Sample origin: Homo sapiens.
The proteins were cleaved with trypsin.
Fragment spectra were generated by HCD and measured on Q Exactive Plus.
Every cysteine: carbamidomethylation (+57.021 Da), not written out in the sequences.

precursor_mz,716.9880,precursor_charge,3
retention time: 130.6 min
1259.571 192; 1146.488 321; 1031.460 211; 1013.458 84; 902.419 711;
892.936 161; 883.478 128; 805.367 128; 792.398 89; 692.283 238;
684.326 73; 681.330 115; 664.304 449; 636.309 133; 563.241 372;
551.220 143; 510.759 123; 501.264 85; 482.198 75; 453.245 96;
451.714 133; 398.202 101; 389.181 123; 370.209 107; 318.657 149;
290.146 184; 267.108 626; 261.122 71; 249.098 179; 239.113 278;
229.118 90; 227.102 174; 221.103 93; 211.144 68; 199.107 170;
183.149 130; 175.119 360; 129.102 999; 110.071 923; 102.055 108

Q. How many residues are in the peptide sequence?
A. A total of 19 residues.

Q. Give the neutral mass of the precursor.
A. (m/z − 1.00728) × 3 = 2147.942 Da.

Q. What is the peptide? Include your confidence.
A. HESGAS[+79.9663]IKIDEPLEGSEDR (probable)

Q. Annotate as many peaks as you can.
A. 102.055 = imm E, 110.071 = imm H, 175.119 = y1, 183.149 = PL-CO internal, 199.107 = EP-CO internal, 211.144 = PL internal, 227.102 = EP internal, 229.118 = ID internal, 239.113 = a2, 249.098 = b2-H2O, 267.108 = b2, 290.146 = y2, 451.714 = y8²⁺, 453.245 = b9-H3PO4²⁺, 482.198 = b5, 510.759 = b10-H3PO4²⁺, 551.220 = b6-H3PO4, 563.241 = y5, 664.304 = b7-H3PO4, 684.326 = precursor-H3PO4³⁺, 692.283 = y6, 792.398 = b8-H3PO4, 805.367 = y7, 892.936 = y17-H3PO4²⁺, 902.419 = y8, 1013.458 = y9-H2O, 1031.460 = y9, 1146.488 = y10, 1259.571 = y11

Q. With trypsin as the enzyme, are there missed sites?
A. The count is 1, after K8.

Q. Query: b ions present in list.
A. b2 and b5.

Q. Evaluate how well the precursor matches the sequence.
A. The calculated m/z comes out at 716.9864, for an error of +2.3 ppm.

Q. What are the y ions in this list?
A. y1, y2, y5, y6, y7, y8, y9, y10 and y11.